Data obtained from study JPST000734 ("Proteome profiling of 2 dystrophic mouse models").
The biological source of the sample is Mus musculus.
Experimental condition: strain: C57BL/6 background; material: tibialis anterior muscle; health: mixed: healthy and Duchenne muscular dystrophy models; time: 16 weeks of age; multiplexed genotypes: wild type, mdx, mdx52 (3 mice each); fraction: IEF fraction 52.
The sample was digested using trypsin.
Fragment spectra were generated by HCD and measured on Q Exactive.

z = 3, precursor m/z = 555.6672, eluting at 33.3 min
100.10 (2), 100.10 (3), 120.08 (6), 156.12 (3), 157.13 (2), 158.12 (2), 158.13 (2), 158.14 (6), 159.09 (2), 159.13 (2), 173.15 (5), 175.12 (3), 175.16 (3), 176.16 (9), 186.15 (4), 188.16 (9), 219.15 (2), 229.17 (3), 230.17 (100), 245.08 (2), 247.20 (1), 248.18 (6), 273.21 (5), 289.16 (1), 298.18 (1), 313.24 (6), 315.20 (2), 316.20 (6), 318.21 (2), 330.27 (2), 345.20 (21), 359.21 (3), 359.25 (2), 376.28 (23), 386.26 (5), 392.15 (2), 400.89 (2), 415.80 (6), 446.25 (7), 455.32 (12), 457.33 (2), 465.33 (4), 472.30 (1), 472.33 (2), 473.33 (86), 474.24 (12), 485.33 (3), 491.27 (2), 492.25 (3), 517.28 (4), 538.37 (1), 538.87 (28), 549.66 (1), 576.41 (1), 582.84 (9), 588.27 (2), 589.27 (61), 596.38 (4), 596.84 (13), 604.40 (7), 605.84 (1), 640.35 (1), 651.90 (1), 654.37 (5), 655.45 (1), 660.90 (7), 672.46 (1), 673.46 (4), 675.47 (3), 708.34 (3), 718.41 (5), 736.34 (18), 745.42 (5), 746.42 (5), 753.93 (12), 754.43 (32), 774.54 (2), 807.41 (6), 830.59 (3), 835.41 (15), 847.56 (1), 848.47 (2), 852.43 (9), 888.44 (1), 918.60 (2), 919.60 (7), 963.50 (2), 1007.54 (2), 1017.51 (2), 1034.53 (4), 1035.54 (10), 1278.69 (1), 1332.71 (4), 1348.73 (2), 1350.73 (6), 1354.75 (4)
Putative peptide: [TMT6plex]-DEDFVK[TMT6plex]PK[TMT6plex], probability 0.99
Modifications: a TMT 6/10/11-plex tag on the N-terminus, a TMT 6/10/11-plex tag on K6 and a TMT 6/10/11-plex tag on K8 | Molecular formula: C68[13C]12H128N13[15N]3O21 | Calculated mass: 1663.9754 Da | Backbone bonds with an ion: 7 of 7 | Protein: NSFL1 cofactor p47 (Nsfl1c, Q9CZ44) | Location: 240-247 | Precursor neutral mass: 1663.980 Da
Marked peaks: 376.28: y1+, 473.33: y2+, 830.59: y3+, 415.80: y3++, 465.33: y4++, 538.87: y5++, 596.38: y6++, 660.90: y7++, 345.20: b1+, 474.24: b2+, 589.27: b3+, 736.34: b4+, 835.41: b5+, 596.84: b6++, 359.25: y1-NH3+, 455.32: y2-H2O+, 651.90: y7-H2O++, 446.25: a2+, 708.34: a4+, 807.41: a5+, 549.66: precursor-H2O+++, 245.08: internal-ED, 392.15: internal-EDF, 457.33: internal-VK[TMT6plex], 604.40: internal-FVK[TMT6plex], 120.08: imm(F), 230.17: intact tag